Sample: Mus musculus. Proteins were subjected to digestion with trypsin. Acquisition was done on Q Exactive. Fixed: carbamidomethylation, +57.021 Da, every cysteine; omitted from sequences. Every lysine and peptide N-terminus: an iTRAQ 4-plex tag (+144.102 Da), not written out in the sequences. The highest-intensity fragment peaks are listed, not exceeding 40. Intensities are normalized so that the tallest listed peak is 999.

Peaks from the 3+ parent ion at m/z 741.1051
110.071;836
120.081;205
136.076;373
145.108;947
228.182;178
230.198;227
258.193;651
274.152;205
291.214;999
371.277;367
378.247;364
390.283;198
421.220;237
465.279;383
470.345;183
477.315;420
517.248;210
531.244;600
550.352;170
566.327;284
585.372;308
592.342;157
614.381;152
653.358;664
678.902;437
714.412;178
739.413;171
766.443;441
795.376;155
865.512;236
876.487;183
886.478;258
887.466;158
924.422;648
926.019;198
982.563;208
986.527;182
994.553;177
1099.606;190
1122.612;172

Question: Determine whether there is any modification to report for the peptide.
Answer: No.

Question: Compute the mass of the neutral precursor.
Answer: A neutral mass of 2220.293 Da follows from (m/z − 1.00728) × 3.

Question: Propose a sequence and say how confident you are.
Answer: IIVDELKQEVISTSSK (almost certain, 99%)

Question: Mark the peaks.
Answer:
145.108: whole tag
230.198: a1
258.193: b1
291.214: y1
371.277: b2
378.247: y2
465.279: y3
470.345: b3
550.352: b7++
566.327: y4
585.372: b4
614.381: b8++
653.358: y5
678.902: b9++
714.412: b5
766.443: y6
865.512: y7
876.487: y13++
926.019: y14++
982.563: y15++
994.553: y8
1122.612: y9

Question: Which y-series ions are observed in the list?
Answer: y1, y2, y3, y4, y5, y6, y7, y8, y9, y13, y14 and y15.

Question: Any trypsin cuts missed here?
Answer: 1 altogether: after K7.